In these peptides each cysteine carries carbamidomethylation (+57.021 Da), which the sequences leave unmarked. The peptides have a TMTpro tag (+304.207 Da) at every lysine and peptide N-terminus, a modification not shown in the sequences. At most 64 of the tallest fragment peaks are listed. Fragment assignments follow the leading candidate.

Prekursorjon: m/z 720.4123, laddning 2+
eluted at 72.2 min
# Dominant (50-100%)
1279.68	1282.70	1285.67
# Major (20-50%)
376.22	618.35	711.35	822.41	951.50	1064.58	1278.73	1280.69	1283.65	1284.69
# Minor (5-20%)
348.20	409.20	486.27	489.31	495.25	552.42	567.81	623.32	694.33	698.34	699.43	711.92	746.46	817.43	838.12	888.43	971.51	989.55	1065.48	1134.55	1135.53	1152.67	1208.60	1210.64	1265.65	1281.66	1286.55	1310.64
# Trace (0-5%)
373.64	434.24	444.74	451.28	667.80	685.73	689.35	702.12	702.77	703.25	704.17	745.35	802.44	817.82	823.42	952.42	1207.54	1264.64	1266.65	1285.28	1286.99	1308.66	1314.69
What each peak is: {"y3+ +YLR": 451.28, "y4+ +T": 552.42, "y5+ +A": 623.32, "y6+ +A": 694.33, "y7+ +Q": 822.41, "y8+ +E": 951.50, "y9+ +I": 1064.58, "b1+ +A": 376.22, "b2+ +I": 489.31, "b3+ +E": 618.35, "b4+ +Q": 746.46, "b5+ +A": 817.43, "b6+ +A": 888.43, "b7+ +T": 989.55, "b8+ +Y": 1152.67, "b9+ +L": 1265.65, "y3-NH3+": 434.24, "b7-H2O+": 971.51, "b8-H2O+": 1134.55, "b8-NH3+": 1135.53, "a1+": 348.20, "precursor-H2O++": 711.35, "y7+ 13C": 823.42, "y8+ 13C": 952.42, "y9+ 13C": 1065.48, "b9+ 13C": 1266.65}
Best hit: AIEQAATYLR (near certain)
Molecular formula: C58[13C]7H107N15[15N]2O19; Calculated monoisotopic mass: 1438.8105 Da; Precursor mass error: -0.3 ppm; Intensity explained: 38%; Backbone bonds with an ion: 9 of 9; Order not fixed by the main ion series: none

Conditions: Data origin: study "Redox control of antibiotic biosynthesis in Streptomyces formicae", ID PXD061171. The sample is from Streptomyces formicae. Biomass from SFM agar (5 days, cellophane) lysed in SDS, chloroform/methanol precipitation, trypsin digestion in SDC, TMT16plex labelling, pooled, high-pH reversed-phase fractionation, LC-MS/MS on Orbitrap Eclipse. Conditions of this sample: material: whole-cell biomass; medium: SFM agar; time: 5 days growth. Proteins were proteolysed with trypsin. MS/MS on Orbitrap Eclipse, fragmentation by CID. Fragment masses are of low resolution, good to about 0.5 m/z.